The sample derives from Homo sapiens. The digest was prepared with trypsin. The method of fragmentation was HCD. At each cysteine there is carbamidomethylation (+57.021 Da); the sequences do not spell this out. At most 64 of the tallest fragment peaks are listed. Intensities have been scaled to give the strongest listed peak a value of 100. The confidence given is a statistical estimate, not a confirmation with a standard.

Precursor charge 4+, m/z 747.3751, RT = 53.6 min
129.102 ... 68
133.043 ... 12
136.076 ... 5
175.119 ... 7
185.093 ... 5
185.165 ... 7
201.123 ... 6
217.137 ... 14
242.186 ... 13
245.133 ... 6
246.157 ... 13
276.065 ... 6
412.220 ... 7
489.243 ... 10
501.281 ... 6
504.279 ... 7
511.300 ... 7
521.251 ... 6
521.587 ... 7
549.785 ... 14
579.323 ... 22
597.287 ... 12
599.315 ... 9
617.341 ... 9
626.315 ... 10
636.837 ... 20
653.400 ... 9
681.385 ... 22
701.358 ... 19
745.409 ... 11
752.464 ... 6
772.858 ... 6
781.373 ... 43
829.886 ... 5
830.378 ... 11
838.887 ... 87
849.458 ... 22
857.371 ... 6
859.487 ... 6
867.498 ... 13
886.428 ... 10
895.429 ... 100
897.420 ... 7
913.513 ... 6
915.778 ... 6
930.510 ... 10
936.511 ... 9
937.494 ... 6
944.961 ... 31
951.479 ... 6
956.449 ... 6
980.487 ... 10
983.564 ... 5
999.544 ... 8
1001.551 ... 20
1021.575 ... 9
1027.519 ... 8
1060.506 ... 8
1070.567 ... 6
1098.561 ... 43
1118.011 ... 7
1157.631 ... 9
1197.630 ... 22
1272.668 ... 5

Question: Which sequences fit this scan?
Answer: KIPSLNVDCAVLDCEDGVAANKKNEAR (99%)

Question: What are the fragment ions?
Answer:
m/z 175.119: y1
m/z 246.157: y2
m/z 489.243: y4
m/z 617.341: y5
m/z 930.510: y8
m/z 1001.551: y9
m/z 501.281: y9²⁺
m/z 1157.631: y11
m/z 579.323: y11²⁺
m/z 1272.668: y12
m/z 636.837: y12²⁺
m/z 701.358: y13²⁺
m/z 781.373: y14²⁺
m/z 521.251: y14³⁺
m/z 838.887: y15²⁺
m/z 895.429: y16²⁺
m/z 597.287: y16³⁺
m/z 944.961: y17²⁺
m/z 980.487: y18²⁺
m/z 1060.506: y19²⁺
m/z 1118.011: y20²⁺
m/z 915.778: y25³⁺
m/z 242.186: b2
m/z 653.400: b6
m/z 752.464: b7
m/z 867.498: b8
m/z 1027.519: b9
m/z 1098.561: b10
m/z 549.785: b10²⁺
m/z 1197.630: b11
m/z 599.315: b11²⁺
m/z 772.858: y14-NH3²⁺
m/z 829.886: y15-H2O²⁺
m/z 830.378: y15-NH3²⁺
m/z 886.428: y16-H2O²⁺
m/z 1070.567: a10
m/z 185.093: internal PS
m/z 201.123: internal SL
m/z 276.065: internal DC
m/z 412.220: internal PSLN
m/z 626.315: internal PSLNVD
m/z 133.043: immonium C(cam)
m/z 521.587: y14³⁺ M+1

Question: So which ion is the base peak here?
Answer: The peak at m/z 895.429 is the ion y16²⁺, which here means the last 16 residues (LDCEDGVAANKKNEAR), charge 2+.